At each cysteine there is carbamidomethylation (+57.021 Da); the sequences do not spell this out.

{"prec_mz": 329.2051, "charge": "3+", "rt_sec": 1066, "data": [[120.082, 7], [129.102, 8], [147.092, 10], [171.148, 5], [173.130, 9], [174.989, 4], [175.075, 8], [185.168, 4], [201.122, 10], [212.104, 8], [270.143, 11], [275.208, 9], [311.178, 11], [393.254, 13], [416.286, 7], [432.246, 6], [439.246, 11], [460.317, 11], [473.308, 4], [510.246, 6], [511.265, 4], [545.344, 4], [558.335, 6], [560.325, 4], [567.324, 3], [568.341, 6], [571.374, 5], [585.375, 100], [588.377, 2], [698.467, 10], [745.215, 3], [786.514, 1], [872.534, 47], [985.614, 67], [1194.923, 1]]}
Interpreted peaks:
mz,ion
275.208,y2
585.375,y5
698.467,y6
393.254,y7^2
872.534,y8
201.122,b2
129.102,y1-18
568.341,y5-17
270.143,b3-18
173.130,a2
985.614,parent
175.075,internal SS
212.104,internal PN
Best match: ISSLPNVKK
P(correct): 0.99
Chemical formula: C44H80N12O13 | Bonds covered: 5 of 8

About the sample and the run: For digestion, trypsin was used.